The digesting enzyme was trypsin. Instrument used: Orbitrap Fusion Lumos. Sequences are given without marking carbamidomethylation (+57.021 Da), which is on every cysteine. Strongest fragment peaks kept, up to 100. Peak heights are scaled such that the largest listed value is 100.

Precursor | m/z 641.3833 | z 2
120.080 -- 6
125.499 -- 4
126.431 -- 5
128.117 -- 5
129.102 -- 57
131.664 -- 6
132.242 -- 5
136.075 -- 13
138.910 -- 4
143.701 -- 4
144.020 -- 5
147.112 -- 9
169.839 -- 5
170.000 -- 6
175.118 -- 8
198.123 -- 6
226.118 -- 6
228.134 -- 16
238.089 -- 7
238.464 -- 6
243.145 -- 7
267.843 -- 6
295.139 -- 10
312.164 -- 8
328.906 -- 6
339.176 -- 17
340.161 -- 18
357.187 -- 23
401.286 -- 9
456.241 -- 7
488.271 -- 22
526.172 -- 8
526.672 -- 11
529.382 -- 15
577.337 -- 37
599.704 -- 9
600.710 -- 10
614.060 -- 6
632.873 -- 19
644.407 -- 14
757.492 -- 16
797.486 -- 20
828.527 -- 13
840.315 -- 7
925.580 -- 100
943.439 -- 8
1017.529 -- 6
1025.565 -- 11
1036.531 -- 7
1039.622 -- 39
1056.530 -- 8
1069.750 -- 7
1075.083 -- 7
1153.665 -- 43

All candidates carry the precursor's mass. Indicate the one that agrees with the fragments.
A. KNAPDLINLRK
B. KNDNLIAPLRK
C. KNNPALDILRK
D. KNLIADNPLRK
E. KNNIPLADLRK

Best fit: C
Matching b and y ions: 5 for A, 5 for B, 11 for C, 5 for D and 7 for E.

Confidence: very high, 99%
Interpreted peaks: {"y1": 147.112, "y4": 529.382, "y5": 644.407, "y6": 757.492, "y7": 828.527, "y8": 925.580, "y9": 1039.622, "y10": 1153.665, "y10^2+": 577.337, "b2": 243.145, "b3": 357.187, "y1-H2O": 129.102, "b2-NH3": 226.118, "b3-H2O": 339.176, "b3-NH3": 340.161, "parent-NH3^2+": 632.873}